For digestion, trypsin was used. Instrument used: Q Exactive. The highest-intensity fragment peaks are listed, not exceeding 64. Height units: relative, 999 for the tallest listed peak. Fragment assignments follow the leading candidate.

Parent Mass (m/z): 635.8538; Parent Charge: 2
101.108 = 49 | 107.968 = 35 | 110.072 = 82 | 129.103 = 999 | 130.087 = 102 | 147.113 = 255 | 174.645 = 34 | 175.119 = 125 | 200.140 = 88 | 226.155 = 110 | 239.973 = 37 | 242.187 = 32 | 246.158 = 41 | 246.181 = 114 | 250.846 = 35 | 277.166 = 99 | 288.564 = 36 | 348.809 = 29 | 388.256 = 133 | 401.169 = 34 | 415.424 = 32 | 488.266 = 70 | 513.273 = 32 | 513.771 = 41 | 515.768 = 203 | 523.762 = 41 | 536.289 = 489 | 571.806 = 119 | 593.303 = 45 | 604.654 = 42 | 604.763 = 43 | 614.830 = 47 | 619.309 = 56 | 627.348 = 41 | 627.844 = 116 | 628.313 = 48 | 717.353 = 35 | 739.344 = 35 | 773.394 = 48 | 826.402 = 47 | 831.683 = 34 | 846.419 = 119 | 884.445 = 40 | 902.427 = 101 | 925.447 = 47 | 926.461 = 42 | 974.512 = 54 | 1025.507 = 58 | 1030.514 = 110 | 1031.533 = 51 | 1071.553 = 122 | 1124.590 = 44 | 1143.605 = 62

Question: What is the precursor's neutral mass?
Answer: 1269.693 Da. Working: subtract the proton mass 1.00728 from the m/z, then multiply by 2.

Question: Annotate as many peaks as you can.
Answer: y1-H2O 129.103 | y10^2 536.289 | y1 147.113 | y4 388.256 | y10 1071.553 | y8 846.419 | y11^2 571.806 | y2 246.181 | y1-NH3 130.087 | b2 200.140 | b10 1025.507 | y9 974.512 | a1 101.108 | b11 1124.590 | prec-NH3^2 627.348 | int DVDA 401.169 | b10^2 513.273

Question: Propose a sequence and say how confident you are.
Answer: KAPKEDVDAAVK (confident)

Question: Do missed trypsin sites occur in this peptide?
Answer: 2 in total, after K1 and K4.

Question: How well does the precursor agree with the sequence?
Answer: The error is +0.1 ppm relative to the theoretical m/z of 635.8537.

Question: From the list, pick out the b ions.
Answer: b2, b10 and b11.